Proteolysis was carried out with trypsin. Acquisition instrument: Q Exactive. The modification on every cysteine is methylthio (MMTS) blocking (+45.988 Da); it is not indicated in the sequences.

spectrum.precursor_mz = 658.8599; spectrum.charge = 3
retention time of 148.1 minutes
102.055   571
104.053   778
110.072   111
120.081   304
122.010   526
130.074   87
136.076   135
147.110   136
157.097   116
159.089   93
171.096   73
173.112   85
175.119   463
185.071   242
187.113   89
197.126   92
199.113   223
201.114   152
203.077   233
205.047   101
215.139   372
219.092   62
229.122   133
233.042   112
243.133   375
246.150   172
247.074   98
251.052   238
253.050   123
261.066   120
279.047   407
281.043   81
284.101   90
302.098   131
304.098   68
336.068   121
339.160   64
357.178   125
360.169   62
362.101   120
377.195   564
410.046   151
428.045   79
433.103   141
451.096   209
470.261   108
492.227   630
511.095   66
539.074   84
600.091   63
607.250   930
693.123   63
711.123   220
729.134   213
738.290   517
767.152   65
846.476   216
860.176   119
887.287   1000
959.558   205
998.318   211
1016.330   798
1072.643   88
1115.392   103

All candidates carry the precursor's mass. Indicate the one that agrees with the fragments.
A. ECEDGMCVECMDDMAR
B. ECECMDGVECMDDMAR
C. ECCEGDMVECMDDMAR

The peptide is ECCEGDMVECMDDMAR (C).

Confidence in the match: 99%
Labelled peaks: 175.119 y1; 377.195 y3; 492.227 y4; 607.250 y5; 738.290 y6; 887.287 y7; 1016.330 y8; 1115.392 y9; 279.047 b2; 428.045 b3; 729.134 b6; 860.176 b7; 360.169 y3-NH3; 998.318 y8-H2O; 539.074 b4-H2O; 711.123 b6-H2O; 102.055 a1; 251.052 a2; 247.074 int DM; 253.050 int CM-CO; 281.043 int CM; 302.098 int EGD; 304.098 int GDM; 336.068 int CEG; 362.101 int MDD; 451.096 int CEGD; 511.095 int CMDD; 104.053 imm M